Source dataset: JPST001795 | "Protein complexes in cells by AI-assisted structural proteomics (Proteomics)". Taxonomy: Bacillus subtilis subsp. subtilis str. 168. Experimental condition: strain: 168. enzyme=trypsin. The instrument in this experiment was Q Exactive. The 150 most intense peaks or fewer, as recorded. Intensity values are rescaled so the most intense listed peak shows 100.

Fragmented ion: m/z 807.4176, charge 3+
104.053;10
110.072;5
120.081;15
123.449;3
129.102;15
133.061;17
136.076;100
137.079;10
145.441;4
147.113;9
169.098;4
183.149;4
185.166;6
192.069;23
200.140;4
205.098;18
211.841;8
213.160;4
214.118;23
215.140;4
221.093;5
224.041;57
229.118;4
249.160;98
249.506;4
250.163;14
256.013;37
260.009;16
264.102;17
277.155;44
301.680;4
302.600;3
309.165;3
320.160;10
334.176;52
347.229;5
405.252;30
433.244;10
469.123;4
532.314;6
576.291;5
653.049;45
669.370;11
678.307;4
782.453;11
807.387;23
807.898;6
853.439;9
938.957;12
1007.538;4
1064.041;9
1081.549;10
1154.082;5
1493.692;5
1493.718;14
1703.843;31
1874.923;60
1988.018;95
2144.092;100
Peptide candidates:
1. LYGVIGNPIGHSMSPDIHNASLK (confidence 0.99)
Modified residues: none
Formula: C107H170N30O32S
Mass error: -0.3 ppm
Matched intensity: 66%
Bonds covered: 12 of 22
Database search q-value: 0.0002
Source protein: Shikimate dehydrogenase (NADP(+)) (aroE, P54374)
Protein positions: 4-26
Measured neutral mass: 2419.231 Da
Order not fixed by the main ion series: G6-N7, P8-I9, G10-D16, N19-A20, S21-L22
Marked peaks: imm(Y) (136.076), y(21) (2144.092), a(2) (249.160), y(19) (1988.018), y(18) (1874.923), b(3) (334.176), b(2) (277.155), y(16) (1703.843), a(4) (405.252), y(1)-H2O (129.102), y(14) (1493.718), a(2)+i (250.163), y(6) (669.370), y(7) (782.453), b(4) (433.244), int(YGV) (320.160), imm(M) (104.053), imm(Y)+i (137.079), y(21)-NH3²⁺ (1064.041), y(1) (147.113), y(5) (532.314), int(VI-CO) (185.166), imm(H) (110.072), y(3) (347.229), y(22)²⁺ (1154.082), int(YG) (221.093), int(DI) (229.118), int(VI) (213.160)